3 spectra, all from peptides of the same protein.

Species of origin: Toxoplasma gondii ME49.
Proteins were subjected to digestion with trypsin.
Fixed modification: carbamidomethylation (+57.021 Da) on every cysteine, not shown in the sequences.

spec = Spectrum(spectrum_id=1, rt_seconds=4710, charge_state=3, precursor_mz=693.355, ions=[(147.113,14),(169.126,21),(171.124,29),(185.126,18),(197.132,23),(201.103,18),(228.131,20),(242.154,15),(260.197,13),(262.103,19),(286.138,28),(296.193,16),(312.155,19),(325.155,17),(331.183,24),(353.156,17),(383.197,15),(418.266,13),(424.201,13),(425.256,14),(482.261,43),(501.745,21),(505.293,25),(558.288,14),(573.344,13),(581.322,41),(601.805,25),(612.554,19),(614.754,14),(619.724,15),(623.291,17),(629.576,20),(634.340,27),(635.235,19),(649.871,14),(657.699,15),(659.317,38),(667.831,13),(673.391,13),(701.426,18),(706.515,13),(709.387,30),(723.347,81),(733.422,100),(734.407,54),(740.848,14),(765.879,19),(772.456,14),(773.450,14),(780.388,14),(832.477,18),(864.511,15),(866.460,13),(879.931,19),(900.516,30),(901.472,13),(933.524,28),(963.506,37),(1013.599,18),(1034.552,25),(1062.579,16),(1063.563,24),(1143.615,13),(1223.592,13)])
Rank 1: VADPVVQFCETVVESSALK
Posterior probability: 99%
Peak identities: y1 at 147.113; y2 at 260.197; b3 at 286.138; internal DPV at 312.155; b4 at 383.197; y4 at 418.266; b5 at 482.261; y5 at 505.293; y6 at 634.340; b7 at 709.387; y13-NH3(2+) at 740.848; y8 at 832.477; y9 at 933.524

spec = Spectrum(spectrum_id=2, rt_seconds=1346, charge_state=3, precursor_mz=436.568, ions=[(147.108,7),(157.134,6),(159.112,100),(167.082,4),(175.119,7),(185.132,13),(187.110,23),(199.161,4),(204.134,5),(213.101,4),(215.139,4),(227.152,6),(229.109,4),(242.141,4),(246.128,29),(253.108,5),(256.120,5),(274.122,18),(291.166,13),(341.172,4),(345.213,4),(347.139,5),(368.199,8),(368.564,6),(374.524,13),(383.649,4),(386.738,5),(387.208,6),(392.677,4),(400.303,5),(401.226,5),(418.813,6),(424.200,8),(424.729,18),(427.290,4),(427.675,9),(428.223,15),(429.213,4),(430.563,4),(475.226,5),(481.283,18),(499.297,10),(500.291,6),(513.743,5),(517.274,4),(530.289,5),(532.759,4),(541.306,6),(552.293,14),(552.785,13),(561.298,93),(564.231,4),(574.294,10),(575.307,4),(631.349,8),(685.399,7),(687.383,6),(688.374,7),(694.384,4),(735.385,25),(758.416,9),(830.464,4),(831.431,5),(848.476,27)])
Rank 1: SVCLLGHLHSGK
Posterior probability: 99%
Peak identities: a2 at 159.112; b2 at 187.110; y2 at 204.134; internal CL-CO at 246.128; internal CL at 274.122; y3 at 291.166; b3 at 347.139; y7(2+) at 368.199; internal CLL at 387.208; y4 at 428.223; p-H2O(3+) at 430.563; y9(2+) at 481.283; y5 at 541.306; y10-H2O(2+) at 552.293; b10(2+) at 552.785; y10(2+) at 561.298; y7 at 735.385; y8-H2O at 830.464; y8 at 848.476

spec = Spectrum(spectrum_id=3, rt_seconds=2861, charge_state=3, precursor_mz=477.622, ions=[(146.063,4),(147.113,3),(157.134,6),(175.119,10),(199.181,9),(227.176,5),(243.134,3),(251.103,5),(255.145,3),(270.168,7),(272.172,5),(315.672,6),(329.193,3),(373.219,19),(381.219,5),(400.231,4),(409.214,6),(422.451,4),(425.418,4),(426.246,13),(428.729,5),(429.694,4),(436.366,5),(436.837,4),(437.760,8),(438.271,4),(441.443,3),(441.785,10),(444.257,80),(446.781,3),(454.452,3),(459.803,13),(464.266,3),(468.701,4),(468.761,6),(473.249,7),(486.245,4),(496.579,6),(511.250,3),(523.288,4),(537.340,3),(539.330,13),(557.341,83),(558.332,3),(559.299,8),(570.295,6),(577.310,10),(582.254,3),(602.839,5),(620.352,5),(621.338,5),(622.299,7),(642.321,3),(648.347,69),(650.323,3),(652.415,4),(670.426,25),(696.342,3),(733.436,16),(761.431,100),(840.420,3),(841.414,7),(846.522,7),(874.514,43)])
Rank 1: RVAYSALLLATPR
Posterior probability: 99%
Peak identities: y1 at 175.119; internal LL-CO at 199.181; internal LL at 227.176; internal YS at 251.103; y2-NH3 at 255.145; y5-H2O(2+) at 270.168; y2 at 272.172; b6-H2O(2+) at 315.672; y3 at 373.219; b7(2+) at 381.219; y4-H2O at 426.246; b8(2+) at 437.760; y4 at 444.257; b4-NH3 at 473.249; y5-H2O at 539.330; y5 at 557.341; b5-H2O at 559.299; b5 at 577.310; a6 at 620.352; b6 at 648.347; y6-H2O at 652.415; y6 at 670.426; a7 at 733.436; b7 at 761.431; a8 at 846.522; b8 at 874.514

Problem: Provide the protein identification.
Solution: Elongation factor 2 family protein (TGME49_286080, S8GGS4).

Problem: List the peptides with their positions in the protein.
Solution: SVCLLGHLHSGK (137-148), VADPVVQFCETVVESSALK (694-712), RVAYSALLLATPR (853-865).

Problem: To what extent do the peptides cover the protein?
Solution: Coverage by residue: 44 of 1008 (4%).